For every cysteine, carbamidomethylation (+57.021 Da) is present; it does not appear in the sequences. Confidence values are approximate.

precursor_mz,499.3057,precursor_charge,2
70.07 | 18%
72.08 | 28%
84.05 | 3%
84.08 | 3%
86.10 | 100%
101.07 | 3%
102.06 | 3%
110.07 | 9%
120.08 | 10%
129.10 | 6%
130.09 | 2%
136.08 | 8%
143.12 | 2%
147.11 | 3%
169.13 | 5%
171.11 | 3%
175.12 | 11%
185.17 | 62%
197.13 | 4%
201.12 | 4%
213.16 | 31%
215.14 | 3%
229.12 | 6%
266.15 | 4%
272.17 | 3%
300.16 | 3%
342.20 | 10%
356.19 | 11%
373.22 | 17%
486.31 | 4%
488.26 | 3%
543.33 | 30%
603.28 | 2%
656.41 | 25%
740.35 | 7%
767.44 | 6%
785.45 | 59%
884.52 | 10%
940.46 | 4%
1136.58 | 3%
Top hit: IVELGLPTR (99%)
Calculated monoisotopic mass: 996.5968 Da
Precursor error: +0.1 ppm
Bond coverage: 7 of 8
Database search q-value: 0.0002
From protein: Transcriptional regulatory protein TcrA (tcrA1, A0ABY3YWN1)
Position in protein: 66-74
What each peak is: 175.12 -> y1 | 373.22 -> y3 | 486.31 -> y4 | 543.33 -> y5 | 656.41 -> y6 | 785.45 -> y7 | 884.52 -> y8 | 213.16 -> b2 | 342.20 -> b3 | 356.19 -> y3-NH3 | 767.44 -> y7-H2O | 185.17 -> a2 | 143.12 -> LG-CO internal | 171.11 -> LG internal | 201.12 -> VE-CO internal | 229.12 -> VE internal | 300.16 -> ELG internal | 70.07 -> immonium P | 72.08 -> immonium V | 84.05 -> immonium E-H2O | 86.10 -> immonium L/I | 102.06 -> immonium E

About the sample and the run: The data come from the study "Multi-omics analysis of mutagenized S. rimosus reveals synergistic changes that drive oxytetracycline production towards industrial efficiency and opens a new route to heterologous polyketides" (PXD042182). In terms of species, the sample is from Streptomyces rimosus subsp. rimosus. Conditions of this sample: material: cells. Proteins were digested with trypsin. MS used: Q Exactive HF. Fragments with a clear isotope pattern were recalculated as singly charged ions.